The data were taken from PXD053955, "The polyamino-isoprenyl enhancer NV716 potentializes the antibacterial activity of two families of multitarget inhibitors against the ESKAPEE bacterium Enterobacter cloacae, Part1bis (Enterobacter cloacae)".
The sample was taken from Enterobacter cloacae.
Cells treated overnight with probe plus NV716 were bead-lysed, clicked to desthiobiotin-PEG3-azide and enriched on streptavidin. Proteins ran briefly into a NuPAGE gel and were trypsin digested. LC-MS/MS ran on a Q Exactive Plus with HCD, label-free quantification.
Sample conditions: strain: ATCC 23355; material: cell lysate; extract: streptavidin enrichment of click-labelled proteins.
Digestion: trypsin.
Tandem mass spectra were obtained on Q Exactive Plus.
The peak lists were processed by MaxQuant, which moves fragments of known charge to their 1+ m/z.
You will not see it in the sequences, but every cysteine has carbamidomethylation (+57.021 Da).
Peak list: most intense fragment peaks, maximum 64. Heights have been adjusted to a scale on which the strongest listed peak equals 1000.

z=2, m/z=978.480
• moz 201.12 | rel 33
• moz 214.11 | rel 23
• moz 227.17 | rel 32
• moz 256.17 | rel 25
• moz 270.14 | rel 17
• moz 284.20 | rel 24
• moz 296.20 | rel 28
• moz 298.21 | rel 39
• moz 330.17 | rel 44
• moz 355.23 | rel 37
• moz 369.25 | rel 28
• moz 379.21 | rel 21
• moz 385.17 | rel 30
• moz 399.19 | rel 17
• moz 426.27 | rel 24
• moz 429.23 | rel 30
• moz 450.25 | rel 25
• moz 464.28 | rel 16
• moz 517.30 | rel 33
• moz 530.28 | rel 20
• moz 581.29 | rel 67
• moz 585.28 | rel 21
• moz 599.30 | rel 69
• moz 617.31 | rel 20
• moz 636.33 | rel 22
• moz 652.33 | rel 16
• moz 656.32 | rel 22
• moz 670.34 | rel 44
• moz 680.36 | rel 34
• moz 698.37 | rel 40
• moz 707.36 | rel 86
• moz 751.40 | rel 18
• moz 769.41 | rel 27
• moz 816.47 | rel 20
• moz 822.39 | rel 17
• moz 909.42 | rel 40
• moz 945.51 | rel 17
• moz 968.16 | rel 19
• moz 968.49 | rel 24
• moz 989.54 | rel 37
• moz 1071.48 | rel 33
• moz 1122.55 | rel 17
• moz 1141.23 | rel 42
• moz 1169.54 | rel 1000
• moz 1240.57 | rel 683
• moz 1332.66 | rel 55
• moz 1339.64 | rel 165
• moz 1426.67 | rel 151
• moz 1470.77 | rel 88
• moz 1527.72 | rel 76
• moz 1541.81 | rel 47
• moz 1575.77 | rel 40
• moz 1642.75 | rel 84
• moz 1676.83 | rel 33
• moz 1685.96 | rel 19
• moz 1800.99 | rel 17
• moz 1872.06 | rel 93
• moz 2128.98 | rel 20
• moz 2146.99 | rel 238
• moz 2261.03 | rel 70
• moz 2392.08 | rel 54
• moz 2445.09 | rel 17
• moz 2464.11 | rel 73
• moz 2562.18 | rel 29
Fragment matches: b_3-H2O (296.20); TID internal (330.17); y_3 (379.21); b_4 (429.23); y_4 (450.25); b_5 (530.28); b_6-H2O (599.30); b_6 (617.31); y_5 (636.33); b_7-H2O (698.37); y_6 (707.36); b_8-H2O (769.41); y_7 (822.39); y_8 (909.42); y_10 (1169.54); y_11 (1240.57); y_12 (1339.64); y_13 (1426.67); y_14 (1527.72); y_15 (1642.75)
Proposed sequence: VTIDTSVAPYSDAWAGFR, confident, 99%
Modified residues: none | Chemical formula: C89H130N22O28 | Backbone bonds with an ion: 12 of 17 | From protein: Formate acetyltransferase (pflB, A0A7H8UCN3) | Protein's organism: Enterobacter cloacae | Neutral mass: 1954.945 Da